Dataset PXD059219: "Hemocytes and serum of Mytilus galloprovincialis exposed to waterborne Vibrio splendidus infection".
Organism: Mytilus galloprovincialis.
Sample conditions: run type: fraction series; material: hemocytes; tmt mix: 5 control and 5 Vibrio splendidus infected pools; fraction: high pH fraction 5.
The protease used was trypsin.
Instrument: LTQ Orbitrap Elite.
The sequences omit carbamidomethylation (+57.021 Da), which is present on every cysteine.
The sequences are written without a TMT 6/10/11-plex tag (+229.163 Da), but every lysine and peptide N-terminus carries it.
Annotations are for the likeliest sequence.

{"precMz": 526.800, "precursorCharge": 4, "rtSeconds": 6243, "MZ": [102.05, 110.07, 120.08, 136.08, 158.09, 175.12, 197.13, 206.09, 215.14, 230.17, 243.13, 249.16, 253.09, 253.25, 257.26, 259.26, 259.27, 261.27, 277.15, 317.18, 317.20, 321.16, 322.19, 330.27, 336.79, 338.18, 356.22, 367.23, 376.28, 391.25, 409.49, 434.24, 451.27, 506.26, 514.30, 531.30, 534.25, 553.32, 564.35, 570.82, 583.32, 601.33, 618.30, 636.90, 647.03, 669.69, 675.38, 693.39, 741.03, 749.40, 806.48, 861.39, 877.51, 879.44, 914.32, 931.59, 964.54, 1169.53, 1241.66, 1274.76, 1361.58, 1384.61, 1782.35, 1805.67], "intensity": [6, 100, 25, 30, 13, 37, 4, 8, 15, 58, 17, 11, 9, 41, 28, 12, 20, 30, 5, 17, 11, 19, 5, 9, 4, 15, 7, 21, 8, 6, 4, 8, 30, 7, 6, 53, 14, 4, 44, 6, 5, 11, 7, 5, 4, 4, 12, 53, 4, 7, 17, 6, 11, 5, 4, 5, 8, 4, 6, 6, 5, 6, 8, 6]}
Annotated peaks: 102.05 is imm. E, 110.07 is imm. H, 136.08 is imm. Y, 158.09 is y1-NH3, 175.12 is y1, 215.14 is int LE-CO, 230.17 is intact tag, 243.13 is int LE, 249.16 is int LY-CO, 253.09 is int HD, 277.15 is int LY, 317.20 is b1, 321.16 is y2-NH3, 338.18 is y2, 356.22 is int LEI, 434.24 is y3-NH3, 451.27 is y3, 531.30 is b3, 564.35 is y4, 570.82 is b6++, 675.38 is y5-H2O, 693.39 is y5, 806.48 is y6, 877.51 is y7, 964.54 is y8
First choice: SVDKHDSALEILYR
Certainty: secure, 99%
Formula: C88[13C]8H156N22[15N]2O28
Cleavages seen: 10 of 13
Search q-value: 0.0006
Precursor neutral mass: 2103.171 Da
Residues the ladder does not order: V2-D3, K4-D6